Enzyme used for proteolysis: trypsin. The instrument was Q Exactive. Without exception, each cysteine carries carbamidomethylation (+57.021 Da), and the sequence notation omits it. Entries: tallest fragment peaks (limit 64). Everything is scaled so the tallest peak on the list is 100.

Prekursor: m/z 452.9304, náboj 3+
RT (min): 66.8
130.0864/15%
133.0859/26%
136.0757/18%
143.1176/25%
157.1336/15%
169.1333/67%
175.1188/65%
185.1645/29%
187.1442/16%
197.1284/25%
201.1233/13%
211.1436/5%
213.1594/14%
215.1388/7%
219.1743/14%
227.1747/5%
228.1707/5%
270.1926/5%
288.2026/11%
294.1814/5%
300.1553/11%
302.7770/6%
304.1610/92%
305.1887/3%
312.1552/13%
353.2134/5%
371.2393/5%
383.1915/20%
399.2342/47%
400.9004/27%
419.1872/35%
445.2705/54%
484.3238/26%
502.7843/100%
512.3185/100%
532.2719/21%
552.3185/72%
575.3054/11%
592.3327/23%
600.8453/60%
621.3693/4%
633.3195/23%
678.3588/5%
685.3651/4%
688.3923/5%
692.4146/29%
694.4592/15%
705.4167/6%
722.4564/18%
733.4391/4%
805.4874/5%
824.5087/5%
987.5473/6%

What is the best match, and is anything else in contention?
1. GVPVDAILFGGRR (high)

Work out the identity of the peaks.
y9++: 502.7843
y10++: 552.3185
y1+: 175.1188
y11++: 600.8453
y11+++: 400.9004
y5+: 592.3327
PVDA internal: 383.1915
PVD internal: 312.1552
DAI internal: 300.1553
y5-NH3+: 575.3054
y6+: 705.4167
y9-NH3+: 987.5473
b4+: 353.2134
y6-NH3+: 688.3923